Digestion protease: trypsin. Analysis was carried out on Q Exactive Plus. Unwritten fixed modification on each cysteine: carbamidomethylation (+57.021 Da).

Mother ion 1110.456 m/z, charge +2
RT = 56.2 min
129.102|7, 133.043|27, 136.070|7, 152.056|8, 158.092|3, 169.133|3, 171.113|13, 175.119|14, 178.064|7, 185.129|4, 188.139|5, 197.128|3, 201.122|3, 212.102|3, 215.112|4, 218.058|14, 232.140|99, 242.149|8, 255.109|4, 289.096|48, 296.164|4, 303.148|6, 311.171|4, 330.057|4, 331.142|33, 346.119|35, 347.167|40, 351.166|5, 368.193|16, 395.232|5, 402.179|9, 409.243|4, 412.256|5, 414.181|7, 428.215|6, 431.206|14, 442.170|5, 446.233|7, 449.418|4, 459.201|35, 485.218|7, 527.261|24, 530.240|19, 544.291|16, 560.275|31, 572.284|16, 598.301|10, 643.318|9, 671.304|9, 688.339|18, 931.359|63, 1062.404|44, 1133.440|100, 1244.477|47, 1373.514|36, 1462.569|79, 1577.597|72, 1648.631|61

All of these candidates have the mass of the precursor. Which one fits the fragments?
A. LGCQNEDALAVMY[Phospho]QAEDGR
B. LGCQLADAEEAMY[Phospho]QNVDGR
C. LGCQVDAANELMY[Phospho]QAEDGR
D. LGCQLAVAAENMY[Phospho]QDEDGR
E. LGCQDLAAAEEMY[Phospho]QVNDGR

Answer: B

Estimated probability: 99%
Peak identities: y9 1133.44, y2 232.14, y12 1462.57, y13 1577.60, y7 931.36, y14 1648.63, int. CQ 289.10, y10-H2O 1244.48, y8 1062.40, y3 347.17, y11-H2O 1373.51, int. GCQ 346.12, b4 459.20, b3 331.14, y5 560.28, imm(C(cam)) 133.04, y6 688.34, b5 572.28, a5 544.29, int. GC 218.06, y1 175.12, a4 431.21, b2 171.11, y6-NH3 671.30, int. CQL 402.18, b6 643.32, int. QL 242.15, y4 446.23, a3 303.15, int. QLAD 428.22, b4-NH3 442.17, int. LA 185.13, y2-NH3 215.11, y1-NH3 158.09